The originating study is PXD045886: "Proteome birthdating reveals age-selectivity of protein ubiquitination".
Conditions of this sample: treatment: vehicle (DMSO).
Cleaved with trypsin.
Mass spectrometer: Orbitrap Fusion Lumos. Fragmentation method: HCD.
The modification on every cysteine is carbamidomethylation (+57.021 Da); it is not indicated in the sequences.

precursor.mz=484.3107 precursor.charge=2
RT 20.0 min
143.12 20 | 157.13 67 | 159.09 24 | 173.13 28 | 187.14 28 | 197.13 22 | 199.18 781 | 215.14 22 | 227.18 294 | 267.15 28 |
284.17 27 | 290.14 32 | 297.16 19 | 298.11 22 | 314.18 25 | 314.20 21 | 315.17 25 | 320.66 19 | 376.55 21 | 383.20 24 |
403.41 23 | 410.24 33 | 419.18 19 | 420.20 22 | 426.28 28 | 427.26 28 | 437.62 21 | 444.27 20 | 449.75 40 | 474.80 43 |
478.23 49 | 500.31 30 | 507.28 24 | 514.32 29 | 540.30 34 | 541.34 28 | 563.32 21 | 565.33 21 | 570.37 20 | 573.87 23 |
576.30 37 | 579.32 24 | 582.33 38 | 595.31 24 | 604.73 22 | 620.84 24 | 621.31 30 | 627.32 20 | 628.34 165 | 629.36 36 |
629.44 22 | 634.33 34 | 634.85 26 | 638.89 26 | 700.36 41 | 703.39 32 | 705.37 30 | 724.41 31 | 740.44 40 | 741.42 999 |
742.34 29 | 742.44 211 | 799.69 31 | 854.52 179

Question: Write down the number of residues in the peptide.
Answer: Length: 8 residues.

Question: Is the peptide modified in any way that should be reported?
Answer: Yes, specifically a SILAC label on K8.

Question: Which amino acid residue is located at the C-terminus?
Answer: It is lysine (K).

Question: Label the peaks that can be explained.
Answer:
199.18: a(2)
227.18: b(2)
297.16: internal INS-18
314.20: y(2)
315.17: internal INS
478.23: internal NSLY
514.32: y(4)
541.34: b(5)
724.41: y(6)-17
854.52: y(7)

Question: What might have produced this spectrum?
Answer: LIINSLYK[+4.0251], 98%